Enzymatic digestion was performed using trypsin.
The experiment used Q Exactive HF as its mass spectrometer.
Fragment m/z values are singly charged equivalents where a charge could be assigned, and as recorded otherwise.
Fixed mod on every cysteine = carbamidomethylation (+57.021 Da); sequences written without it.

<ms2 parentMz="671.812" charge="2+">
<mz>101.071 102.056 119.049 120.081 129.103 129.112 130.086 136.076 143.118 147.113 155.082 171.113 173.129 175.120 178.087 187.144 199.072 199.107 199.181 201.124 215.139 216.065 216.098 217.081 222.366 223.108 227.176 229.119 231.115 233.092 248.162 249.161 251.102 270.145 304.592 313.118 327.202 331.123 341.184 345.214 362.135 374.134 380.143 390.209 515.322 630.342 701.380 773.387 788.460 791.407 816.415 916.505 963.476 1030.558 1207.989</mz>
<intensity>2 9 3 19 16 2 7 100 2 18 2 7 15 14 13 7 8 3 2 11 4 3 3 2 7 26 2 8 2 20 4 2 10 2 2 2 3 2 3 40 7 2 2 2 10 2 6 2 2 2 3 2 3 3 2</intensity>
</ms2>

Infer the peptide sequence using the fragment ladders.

The precursor ion at m/z 671.812 carries charge 2+, so its neutral mass is 1341.609 Da.

y-ion ladder, read starting at the C-terminus, from H2O plus a proton (19.018):
y1 147.113: +128.095 = K
y2 248.162: +101.049 = T
y3 345.214: +97.052 = P
y5 515.322: +170.108 = a gap that could be A + V, or G + L/I
y6 630.342: +115.020 = D
y7 701.380: +71.038 = A
y8 816.415: +115.035 = D
y9 963.476: +147.061 = F
Subtract the last y ion from the whole peptide (MH+): 379.14 = an unassigned stretch

b series, N-terminal end first, starting from the mass of a proton (1.007):
b2 251.102: +250.095 = a gap that could be S + Y
b3 380.143: +129.041 = E

So far the sequence reads [250.095]EFDAD[170.108]PTK, with masses in place of the unread parts.

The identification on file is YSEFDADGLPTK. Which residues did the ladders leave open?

YS weighs 250.095, for the gap of 250.095.
GL weighs 170.106, for the gap of 170.108.
Its calculated mass is 1341.609 Da, and the precursor gives 1341.609.

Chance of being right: 99%
Fragment ions: {"E immonium": 102.056, "F immonium": 120.081, "y1-H2O": 129.103, "y1-NH3": 130.086, "Y immonium": 136.076, "internal-GL-CO": 143.118, "y1": 147.113, "internal-GL": 171.113, "internal-SE-H2O": 199.072, "internal-PT": 199.107, "internal-SE": 217.081, "a2": 223.108, "b2-H2O": 233.092, "y2": 248.162, "b2": 251.102, "y3-H2O": 327.202, "y3": 345.214, "b3-H2O": 362.135, "b3": 380.143, "y5": 515.322, "y6": 630.342, "y7": 701.380, "y8": 816.415, "y9": 963.476}